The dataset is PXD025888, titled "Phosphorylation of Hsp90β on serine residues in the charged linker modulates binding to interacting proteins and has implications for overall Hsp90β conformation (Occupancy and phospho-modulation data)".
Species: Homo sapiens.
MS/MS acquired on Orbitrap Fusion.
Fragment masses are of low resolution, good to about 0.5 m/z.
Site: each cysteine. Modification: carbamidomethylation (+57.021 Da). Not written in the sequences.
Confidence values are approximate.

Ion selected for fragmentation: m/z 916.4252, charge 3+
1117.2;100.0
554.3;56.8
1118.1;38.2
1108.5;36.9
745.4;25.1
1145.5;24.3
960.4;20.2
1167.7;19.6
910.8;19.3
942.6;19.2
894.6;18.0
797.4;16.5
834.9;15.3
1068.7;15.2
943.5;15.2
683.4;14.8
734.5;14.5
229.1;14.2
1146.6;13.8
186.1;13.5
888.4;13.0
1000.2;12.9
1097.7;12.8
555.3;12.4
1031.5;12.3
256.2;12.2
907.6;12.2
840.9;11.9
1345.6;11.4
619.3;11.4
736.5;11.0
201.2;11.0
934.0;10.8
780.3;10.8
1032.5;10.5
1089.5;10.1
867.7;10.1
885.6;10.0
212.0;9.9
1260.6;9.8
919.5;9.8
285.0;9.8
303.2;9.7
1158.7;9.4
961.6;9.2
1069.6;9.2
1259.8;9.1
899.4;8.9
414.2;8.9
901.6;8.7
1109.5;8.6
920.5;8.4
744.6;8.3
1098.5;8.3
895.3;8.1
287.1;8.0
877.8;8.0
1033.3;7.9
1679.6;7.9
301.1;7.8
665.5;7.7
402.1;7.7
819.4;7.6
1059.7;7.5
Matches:
1. LDGQTPHDER(+10.01)QDSINAYNEPNSTK(+8.01) | 0.99
Molecular formula: C100[13C]12H173N29[15N]6O45; Calculated mass: 2746.2549 Da; Cleavages seen: 15 of 23; Neutral mass: 2746.254 Da
Fragment matches: y2 (256.2); y5 (554.3); y6 (683.4); y7 (797.4); y8 (960.4); y9 (1031.5); y10 (1145.5); y12 (1345.6); y15(2+) (877.8); y16(2+) (942.6); y17(2+) (1000.2); y18(2+) (1068.7); y19(2+) (1117.2); y20(2+) (1167.7); b2 (229.1); b4 (414.2); b16(2+) (894.6); b19(2+) (1097.7); y7-NH3 (780.3); y18-H2O(2+) (1059.7); y20-H2O(2+) (1158.7); b13-H2O(2+) (736.5); b16-H2O(2+) (885.6); a2 (201.2); b13(2+) or y19(3+) (745.4); y19-H2O(2+) or y19-NH3(2+) (1108.5); p-H2O(3+) (910.8); y5 iso1 (555.3); y8 iso1 (961.6); y10 iso1 (1146.6)